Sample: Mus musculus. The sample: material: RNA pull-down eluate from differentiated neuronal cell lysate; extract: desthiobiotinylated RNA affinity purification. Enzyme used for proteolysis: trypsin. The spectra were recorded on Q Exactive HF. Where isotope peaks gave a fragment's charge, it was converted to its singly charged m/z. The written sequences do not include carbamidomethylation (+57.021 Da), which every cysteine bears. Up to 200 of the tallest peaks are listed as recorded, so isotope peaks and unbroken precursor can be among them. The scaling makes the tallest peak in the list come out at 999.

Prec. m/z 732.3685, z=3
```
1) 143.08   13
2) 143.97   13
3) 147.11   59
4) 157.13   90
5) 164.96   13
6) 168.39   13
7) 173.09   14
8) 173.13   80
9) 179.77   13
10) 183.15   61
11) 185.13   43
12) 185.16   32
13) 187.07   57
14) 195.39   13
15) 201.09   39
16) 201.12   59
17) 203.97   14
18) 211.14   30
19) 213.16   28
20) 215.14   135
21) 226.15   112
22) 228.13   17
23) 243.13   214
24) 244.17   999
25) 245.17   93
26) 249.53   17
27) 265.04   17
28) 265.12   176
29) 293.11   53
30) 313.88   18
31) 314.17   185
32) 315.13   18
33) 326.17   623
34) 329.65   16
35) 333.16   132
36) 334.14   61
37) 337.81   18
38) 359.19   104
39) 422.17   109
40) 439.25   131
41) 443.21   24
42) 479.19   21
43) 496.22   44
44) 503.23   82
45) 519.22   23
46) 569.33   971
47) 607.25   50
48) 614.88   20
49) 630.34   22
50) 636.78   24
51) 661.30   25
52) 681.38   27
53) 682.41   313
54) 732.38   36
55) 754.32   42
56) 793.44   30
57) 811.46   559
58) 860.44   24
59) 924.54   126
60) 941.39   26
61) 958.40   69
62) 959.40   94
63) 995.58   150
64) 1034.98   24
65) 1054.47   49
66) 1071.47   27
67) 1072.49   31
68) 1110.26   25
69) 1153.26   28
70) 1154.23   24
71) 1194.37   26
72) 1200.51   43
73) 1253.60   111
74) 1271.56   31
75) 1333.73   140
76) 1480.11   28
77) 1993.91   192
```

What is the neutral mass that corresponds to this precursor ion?
It is 2194.084 Da, since (m/z − 1.00728) × 3 gives that value.

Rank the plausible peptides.
EYFGQFGEIEAIELPIDPK
How sure: very high, 99%

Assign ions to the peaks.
{"244.17": "y2", "569.33": "y5", "326.17": "internal PID", "811.46": "y7", "682.41": "y6", "243.13": "internal EI", "314.17": "internal IEA", "265.12": "a2", "995.58": "y9", "215.14": "internal EI-CO", "333.16": "internal FGQ", "439.25": "internal LPID", "924.54": "y8", "226.15": "y2-H2O", "422.17": "b3-H2O", "359.19": "y3", "245.17": "y2 isotope", "157.13": "internal AI-CO", "958.40": "b8", "183.15": "internal LP-CO", "334.14": "internal FGE", "147.11": "y1", "187.07": "internal GE", "293.11": "b2", "607.25": "b5-H2O", "496.22": "internal YFGQ", "185.13": "internal AI", "754.32": "b6-H2O", "201.09": "internal EA", "1271.56": "b11", "793.44": "y7-H2O", "211.14": "internal LP", "1071.47": "b9", "443.21": "internal EIEA", "479.19": "b4-H2O", "173.09": "internal EA-CO"}

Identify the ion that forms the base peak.
That peak, m/z 244.17, is y2: the last 2 residues (PK), charge 1+.

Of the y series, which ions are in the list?
y1, y2, y3, y5, y6, y7, y8 and y9.

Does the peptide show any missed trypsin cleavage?
It has none.